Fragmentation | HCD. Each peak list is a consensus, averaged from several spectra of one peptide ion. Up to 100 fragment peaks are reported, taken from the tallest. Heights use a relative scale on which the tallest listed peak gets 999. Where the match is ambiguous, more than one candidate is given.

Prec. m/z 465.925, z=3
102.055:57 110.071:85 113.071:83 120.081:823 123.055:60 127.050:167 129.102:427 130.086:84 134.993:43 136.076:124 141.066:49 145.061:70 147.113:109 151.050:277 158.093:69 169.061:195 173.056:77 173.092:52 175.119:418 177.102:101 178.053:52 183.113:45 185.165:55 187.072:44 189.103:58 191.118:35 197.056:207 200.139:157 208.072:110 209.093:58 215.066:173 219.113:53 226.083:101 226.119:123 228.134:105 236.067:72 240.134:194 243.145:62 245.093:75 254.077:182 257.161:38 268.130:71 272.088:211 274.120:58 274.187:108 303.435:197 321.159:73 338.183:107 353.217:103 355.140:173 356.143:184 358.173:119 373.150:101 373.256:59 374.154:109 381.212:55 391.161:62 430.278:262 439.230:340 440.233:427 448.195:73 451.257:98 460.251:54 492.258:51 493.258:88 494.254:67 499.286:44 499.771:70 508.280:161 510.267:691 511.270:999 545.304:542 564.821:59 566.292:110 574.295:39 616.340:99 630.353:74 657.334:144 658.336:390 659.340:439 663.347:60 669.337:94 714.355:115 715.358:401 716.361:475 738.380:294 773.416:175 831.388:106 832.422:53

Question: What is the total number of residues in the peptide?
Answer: Peptide length = 13 residues.

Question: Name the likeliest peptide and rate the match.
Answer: E[Glu->pyro-Glu]GVINKDIN[Deamidated]GVVR
Estimated probability: 99%

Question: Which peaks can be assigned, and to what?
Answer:
141.066  a2
151.050  b2-H2O
158.093  y1-NH3
169.061  b2
175.119  y1
240.134  a3
257.161  y2-NH3
268.130  b3
274.187  y2
353.217  a4
358.173  int NKD
373.256  y3
381.212  b4
430.278  y4
451.257  y8++
460.251  precursor-NH3+++
499.771  y9-NH3++
508.280  y9++
545.304  y5
564.821  y10++
738.380  b7
773.416  y7